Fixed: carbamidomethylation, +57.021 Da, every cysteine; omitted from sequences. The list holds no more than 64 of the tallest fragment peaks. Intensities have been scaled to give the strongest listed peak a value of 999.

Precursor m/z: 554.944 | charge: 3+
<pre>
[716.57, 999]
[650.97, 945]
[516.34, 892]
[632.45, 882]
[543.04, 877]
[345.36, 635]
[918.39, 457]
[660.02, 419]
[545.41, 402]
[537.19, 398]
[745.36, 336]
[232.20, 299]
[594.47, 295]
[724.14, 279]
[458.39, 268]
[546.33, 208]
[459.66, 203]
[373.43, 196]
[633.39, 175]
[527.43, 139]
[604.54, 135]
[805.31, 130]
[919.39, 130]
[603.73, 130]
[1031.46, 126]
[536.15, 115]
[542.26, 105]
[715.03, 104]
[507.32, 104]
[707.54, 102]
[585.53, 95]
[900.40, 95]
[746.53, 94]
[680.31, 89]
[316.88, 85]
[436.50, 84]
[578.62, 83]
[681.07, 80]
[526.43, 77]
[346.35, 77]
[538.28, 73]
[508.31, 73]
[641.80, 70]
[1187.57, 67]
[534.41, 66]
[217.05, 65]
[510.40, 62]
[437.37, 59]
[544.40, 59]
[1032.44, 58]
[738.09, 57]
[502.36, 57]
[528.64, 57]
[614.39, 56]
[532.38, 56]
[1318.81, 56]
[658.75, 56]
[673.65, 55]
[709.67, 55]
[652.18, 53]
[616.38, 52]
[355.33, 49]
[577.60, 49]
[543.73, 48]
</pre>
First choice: SETDEADGLISSILGR
Confidence: 99%
Other possibilities: none in contention
Modifications: none
Elemental formula: C68H115N19O29
Calculated mass: 1661.8108 Da
Intensity explained: 60%
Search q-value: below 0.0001
Precursor neutral mass: 1661.810 Da
Residues the ladder does not order: S1-E2, D4-G8, G15-R16
Peak labels:
232.20  y2
345.36  y3
458.39  y4
545.41  y5
632.45  y6
316.88  y6 2+
373.43  y7 2+
673.65  y13 2+
724.14  y14 2+
217.05  b2
805.31  b8
918.39  b9
459.66  b9 2+
1031.46  b10
603.73  b12 2+
1318.81  b13
660.02  b13 2+
716.57  b14 2+
527.43  y5-H2O
614.39  y6-H2O
715.03  y14-H2O 2+
900.40  b9-H2O
1187.57  b12-H2O
594.47  b12-H2O 2+
650.97  b13-H2O 2+
707.54  b14-H2O 2+
919.39  b9 M+1
1032.44  b10 M+1

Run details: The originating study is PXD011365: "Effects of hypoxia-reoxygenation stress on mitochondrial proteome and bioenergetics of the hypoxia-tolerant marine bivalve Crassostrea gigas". Sample source (organism): Magallana gigas. Experimental condition: material: gill mitochondria; extract: phosphoprotein-enriched mitochondrial proteins. The digesting enzyme was trypsin. Fragmentation type: CID. Expect fragment mass errors of up to 0.5 m/z.